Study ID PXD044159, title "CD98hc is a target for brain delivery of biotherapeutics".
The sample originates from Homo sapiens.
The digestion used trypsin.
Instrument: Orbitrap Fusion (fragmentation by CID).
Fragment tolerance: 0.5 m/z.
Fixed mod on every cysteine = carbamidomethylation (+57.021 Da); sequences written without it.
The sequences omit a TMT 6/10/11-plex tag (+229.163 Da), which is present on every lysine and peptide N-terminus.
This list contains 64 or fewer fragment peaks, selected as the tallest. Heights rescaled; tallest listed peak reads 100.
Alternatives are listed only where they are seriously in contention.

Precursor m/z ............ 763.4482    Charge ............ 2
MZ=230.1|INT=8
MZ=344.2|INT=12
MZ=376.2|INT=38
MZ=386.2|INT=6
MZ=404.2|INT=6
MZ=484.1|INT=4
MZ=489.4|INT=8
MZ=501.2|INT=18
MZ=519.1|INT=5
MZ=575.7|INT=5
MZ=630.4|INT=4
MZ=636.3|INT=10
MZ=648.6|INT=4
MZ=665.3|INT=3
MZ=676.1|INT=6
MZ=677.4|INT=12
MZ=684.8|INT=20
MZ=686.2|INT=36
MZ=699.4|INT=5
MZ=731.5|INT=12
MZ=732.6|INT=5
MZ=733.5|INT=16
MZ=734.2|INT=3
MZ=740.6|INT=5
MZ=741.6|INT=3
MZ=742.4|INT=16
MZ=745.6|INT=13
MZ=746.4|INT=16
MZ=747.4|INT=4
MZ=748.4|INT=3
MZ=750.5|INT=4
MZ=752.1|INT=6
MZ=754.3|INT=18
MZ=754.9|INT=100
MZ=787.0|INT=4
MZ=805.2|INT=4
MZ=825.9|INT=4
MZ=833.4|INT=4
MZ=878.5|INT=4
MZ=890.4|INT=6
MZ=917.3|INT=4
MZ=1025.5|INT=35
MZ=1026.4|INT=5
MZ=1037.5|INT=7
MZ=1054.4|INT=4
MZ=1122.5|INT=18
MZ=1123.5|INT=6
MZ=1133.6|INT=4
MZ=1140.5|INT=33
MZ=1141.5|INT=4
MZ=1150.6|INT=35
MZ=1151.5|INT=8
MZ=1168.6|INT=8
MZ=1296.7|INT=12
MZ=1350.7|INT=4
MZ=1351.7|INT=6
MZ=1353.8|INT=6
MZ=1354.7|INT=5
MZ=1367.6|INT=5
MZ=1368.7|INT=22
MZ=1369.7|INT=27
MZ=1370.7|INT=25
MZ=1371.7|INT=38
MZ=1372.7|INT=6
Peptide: RDFNQFIK
P(correct): 0.98
Other candidates: n/a
Modified residues: only the fixed ones
Elemental formula: C65[13C]8H114N16[15N]2O17
Explained intensity: 36%
Backbone bonds with an ion: 6 of 7
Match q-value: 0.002
Neutral mass: 1524.882 Da
Peaks accounted for:
MZ=230.1|INT=8 "n/a"
MZ=344.2|INT=12 "n/a"
MZ=376.2|INT=38 "y1"
MZ=386.2|INT=6 "b1"
MZ=404.2|INT=6 "n/a"
MZ=484.1|INT=4 "b2-NH3"
MZ=489.4|INT=8 "y2"
MZ=501.2|INT=18 "b2"
MZ=519.1|INT=5 "n/a"
MZ=575.7|INT=5 "n/a"
MZ=630.4|INT=4 "b3-H2O"
MZ=636.3|INT=10 "y3"
MZ=648.6|INT=4 "n/a"
MZ=665.3|INT=3 "n/a"
MZ=676.1|INT=6 "n/a"
MZ=677.4|INT=12 "n/a"
MZ=684.8|INT=20 "n/a"
MZ=686.2|INT=36 "n/a"
MZ=699.4|INT=5 "n/a"
MZ=731.5|INT=12 "n/a"
MZ=732.6|INT=5 "n/a"
MZ=733.5|INT=16 "n/a"
MZ=734.2|INT=3 "n/a"
MZ=740.6|INT=5 "n/a"
MZ=741.6|INT=3 "n/a"
MZ=742.4|INT=16 "n/a"
MZ=745.6|INT=13 "n/a"
MZ=746.4|INT=16 "y4-H2O"
MZ=747.4|INT=4 "n/a"
MZ=748.4|INT=3 "n/a"
MZ=750.5|INT=4 "n/a"
MZ=752.1|INT=6 "n/a"
MZ=754.3|INT=18 "parent-H2O++"
MZ=754.9|INT=100 "n/a"
MZ=787.0|INT=4 "n/a"
MZ=805.2|INT=4 "n/a"
MZ=825.9|INT=4 "n/a"
MZ=833.4|INT=4 "n/a"
MZ=878.5|INT=4 "y5"
MZ=890.4|INT=6 "b5"
MZ=917.3|INT=4 "n/a"
MZ=1025.5|INT=35 "y6"
MZ=1026.4|INT=5 "y6 isotope"
MZ=1037.5|INT=7 "b6"
MZ=1054.4|INT=4 "n/a"
MZ=1122.5|INT=18 "y7-H2O or a7"
MZ=1123.5|INT=6 "n/a"
MZ=1133.6|INT=4 "b7-NH3"
MZ=1140.5|INT=33 "y7"
MZ=1141.5|INT=4 "y7 isotope"
MZ=1150.6|INT=35 "b7"
MZ=1151.5|INT=8 "b7 isotope"
MZ=1168.6|INT=8 "n/a"
MZ=1296.7|INT=12 "n/a"
MZ=1350.7|INT=4 "n/a"
MZ=1351.7|INT=6 "n/a"
MZ=1353.8|INT=6 "n/a"
MZ=1354.7|INT=5 "n/a"
MZ=1367.6|INT=5 "n/a"
MZ=1368.7|INT=22 "n/a"
MZ=1369.7|INT=27 "n/a"
MZ=1370.7|INT=25 "n/a"
MZ=1371.7|INT=38 "n/a"
MZ=1372.7|INT=6 "n/a"